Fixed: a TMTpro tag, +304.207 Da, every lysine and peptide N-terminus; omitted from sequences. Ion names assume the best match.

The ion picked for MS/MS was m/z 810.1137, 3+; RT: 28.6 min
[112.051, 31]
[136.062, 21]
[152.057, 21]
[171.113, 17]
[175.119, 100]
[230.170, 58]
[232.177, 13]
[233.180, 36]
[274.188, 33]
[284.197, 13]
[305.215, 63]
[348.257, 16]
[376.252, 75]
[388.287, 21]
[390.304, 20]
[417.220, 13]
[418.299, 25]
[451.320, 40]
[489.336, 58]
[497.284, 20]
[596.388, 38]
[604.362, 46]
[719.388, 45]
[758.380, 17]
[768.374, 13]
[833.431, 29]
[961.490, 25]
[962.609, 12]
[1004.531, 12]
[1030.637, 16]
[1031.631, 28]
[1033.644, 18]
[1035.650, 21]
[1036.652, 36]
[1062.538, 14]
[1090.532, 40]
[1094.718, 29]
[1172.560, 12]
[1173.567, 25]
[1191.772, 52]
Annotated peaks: 451.320 y1 | 1094.718 y4 | 1191.772 y5 | 596.388 y5++ | 376.252 b1 | 489.336 b2 | 604.362 b3 | 719.388 b4 | 833.431 b5 | 961.490 b6 | 1090.532 b7 | 1173.567 b8-CH4SO | 348.257 a1 | 1062.538 a7 | 305.215 intact tag
Match: AIDDNQEM(+15.99)PPNKK [firm, 99%]
Mods: oxidation on M8 | Monoisotopic mass: 2427.3249 Da | Error: -2.3 ppm | Species: Homo sapiens | Precursor neutral mass: 2427.319 Da

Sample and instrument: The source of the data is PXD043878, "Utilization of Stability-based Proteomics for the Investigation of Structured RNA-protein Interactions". The sample derives from Homo sapiens. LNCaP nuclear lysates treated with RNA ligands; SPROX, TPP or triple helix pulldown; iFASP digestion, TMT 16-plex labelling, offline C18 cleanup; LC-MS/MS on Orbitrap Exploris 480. Sample conditions: strain: LNCaP; material: nuclear lysate. Protein digestion was performed with trypsin. Mass spectrometer Orbitrap Exploris 480, fragmentation HCD.